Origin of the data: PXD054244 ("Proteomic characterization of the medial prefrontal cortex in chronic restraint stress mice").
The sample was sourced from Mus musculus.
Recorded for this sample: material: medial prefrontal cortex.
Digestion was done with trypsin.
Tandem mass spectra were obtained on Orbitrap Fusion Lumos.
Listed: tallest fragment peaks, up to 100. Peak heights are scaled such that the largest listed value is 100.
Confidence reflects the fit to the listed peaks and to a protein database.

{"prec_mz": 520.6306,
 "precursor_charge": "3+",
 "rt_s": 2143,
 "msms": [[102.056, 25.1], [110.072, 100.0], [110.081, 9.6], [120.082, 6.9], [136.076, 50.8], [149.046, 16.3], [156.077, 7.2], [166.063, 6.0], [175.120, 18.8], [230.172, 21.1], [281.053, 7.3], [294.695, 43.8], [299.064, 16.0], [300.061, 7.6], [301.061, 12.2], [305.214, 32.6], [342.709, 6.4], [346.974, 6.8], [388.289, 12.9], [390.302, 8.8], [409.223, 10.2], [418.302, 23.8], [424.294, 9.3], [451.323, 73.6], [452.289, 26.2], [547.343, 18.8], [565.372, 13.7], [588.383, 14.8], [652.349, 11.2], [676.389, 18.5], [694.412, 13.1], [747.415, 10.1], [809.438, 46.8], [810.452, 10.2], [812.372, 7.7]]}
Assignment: [+304.2071]-FLEDYHK[+304.2071], probability 99%
Molecular formula: C61[13C]14H112N12[15N]4O19
Cleavages seen: 6 of 6
Protein match: Tyrosine-protein phosphatase non-receptor type 3 (Ptpn3, A2ALK8)
Position in protein: 477-483
Neutral mass: 1558.870 Da
Fragment ions:
* 102.056 = imm E
* 110.072 = imm H
* 120.082 = imm F
* 136.076 = imm Y
* 294.695 = y2++
* 305.214 = whole tag
* 424.294 = a1
* 451.323 = y1
* 452.289 = b1
* 565.372 = b2
* 588.383 = y2
* 694.412 = b3
* 809.438 = b4